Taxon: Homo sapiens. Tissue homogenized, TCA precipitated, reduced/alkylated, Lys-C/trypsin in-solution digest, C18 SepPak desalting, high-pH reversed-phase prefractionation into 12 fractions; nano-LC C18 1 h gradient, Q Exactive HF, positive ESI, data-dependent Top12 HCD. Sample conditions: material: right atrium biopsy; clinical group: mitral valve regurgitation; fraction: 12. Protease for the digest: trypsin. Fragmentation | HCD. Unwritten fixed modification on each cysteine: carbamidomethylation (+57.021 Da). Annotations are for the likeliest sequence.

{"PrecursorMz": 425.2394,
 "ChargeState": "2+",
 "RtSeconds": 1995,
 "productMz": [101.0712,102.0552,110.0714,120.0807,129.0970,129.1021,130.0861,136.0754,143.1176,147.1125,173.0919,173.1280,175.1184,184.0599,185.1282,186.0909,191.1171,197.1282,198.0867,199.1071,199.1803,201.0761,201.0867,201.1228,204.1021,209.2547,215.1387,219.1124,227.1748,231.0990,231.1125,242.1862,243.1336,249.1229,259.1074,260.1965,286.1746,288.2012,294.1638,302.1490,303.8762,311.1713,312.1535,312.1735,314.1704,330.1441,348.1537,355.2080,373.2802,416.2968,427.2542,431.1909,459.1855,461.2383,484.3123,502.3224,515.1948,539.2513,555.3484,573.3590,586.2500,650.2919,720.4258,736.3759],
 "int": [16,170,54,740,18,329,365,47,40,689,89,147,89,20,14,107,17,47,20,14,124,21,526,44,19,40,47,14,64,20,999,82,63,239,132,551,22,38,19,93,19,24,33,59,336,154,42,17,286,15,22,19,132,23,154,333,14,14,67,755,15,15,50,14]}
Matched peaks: 147.1125 (y1 +K), 260.1965 (y2 +I), 373.2802 (y3 +L), 502.3224 (y4 +E), 573.3590 (y5 +A), 720.4258 (y6 +F), 348.1537 (b3 +EFA), 129.1021 (y1-H2O), 130.0861 (y1-NH3), 242.1862 (y2-H2O), 484.3123 (y4-H2O), 555.3484 (y5-H2O), 259.1074 (b2-H2O), 330.1441 (b3-H2O), 459.1855 (b4-H2O), 102.0552 (a1), 249.1229 (a2), 173.0919 (internal AE-CO), 191.1171 (internal FA-CO), 199.1803 (internal LI-CO), 201.0867 (internal AE), 215.1387 (internal EL-CO), 219.1124 (internal FA), 227.1748 (internal LI), 243.1336 (internal EL), 314.1704 (internal AEL), 427.2542 (internal AELI), 461.2383 (internal FAEL), 120.0807 (immonium F)
Rank 1: EFAELIK - almost certain
Chemical formula: C40H64N8O12
Share of listed intensity explained: 75%
Cleavages seen: 6 of 6
Protein: Myotubularin-related protein 9 (MTMR9, Q96QG7)
Protein positions: 2-8
Protein's organism: Homo sapiens
Observed mass: 848.464 Da
Order not fixed by the main ion series: none